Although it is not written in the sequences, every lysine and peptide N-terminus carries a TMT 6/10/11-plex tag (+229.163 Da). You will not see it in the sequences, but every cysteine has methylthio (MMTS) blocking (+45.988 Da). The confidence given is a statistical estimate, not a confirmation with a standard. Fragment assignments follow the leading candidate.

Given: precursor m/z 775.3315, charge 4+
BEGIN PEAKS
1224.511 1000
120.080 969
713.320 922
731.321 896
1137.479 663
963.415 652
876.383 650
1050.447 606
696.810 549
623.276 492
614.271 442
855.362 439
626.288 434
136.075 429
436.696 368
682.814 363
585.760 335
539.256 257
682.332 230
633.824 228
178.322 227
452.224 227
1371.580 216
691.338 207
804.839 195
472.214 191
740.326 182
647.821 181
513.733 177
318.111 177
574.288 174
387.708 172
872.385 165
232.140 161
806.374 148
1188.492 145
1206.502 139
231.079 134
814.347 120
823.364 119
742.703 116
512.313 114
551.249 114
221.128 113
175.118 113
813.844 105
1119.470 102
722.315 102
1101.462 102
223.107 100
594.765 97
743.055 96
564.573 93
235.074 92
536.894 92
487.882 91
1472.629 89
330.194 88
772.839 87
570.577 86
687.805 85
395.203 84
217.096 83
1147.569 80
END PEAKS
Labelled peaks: 175.118 y1+ | 232.140 y2+ | 395.203 y3+ | 452.224 y4+ | 539.256 y5+ | 626.288 y6+ | 713.320 y7+ | 876.383 y8+ | 963.415 y9+ | 1050.447 y10+ | 1137.479 y11+ | 1224.511 y12+ | 1371.580 y13+ | 1472.629 y14+ | 872.385 b5+ | 436.696 b5++ | 472.214 b6++ | 551.249 b8++ | 594.765 b9++ | 623.276 b10++ | 696.810 b11++ | 740.326 b12++ | 813.844 b13++ | 1119.470 y11-H2O+ | 1206.502 y12-H2O+ | 512.313 b3-H3PO4+ | 330.194 b4-H3PO4++ | 855.362 b5-NH3+ | 387.708 b5-H3PO4++ | 513.733 b7-H2O++ | 585.760 b9-H2O++ | 1147.569 b10-H3PO4+ | 574.288 b10-H3PO4++ | 614.271 b10-H2O++ | 647.821 b11-H3PO4++ | 687.805 b11-H2O++ | 691.338 b12-H3PO4++ | 731.321 b12-H2O++ | 804.839 b13-H2O++ | 235.074 internal SM[+15.9949] | 120.080 immonium F | 136.075 immonium Y | 814.347 b13++ isotope
Top candidate: RGS[+79.9663]FDATGSGFSM[+15.9949]TFSSSSYSSSGYGR - 99%
Mods: phosphorylation on S3 and oxidation on M13; Elemental formula: C125[13C]4H190N34[15N]O50PS; Calculated mass: 3097.2964 Da; Error: +0.2 ppm; Bond coverage: 21 of 26; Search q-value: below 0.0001; Organism: Mus musculus; Neutral mass: 3097.297 Da; Stretches of unproven order: R1-D5, T7-G8

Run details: Organism: Mus musculus. The sample: strain: C57BL/6J; material: quadriceps muscle; extract: TiO2 phosphopeptide enrichment (acetyl-lysine flow-through); sex: female; mixed groups: young, aged, aged + Corylin, pooled reference. Enzyme used for proteolysis: trypsin. Spectra were acquired on Orbitrap Fusion Lumos.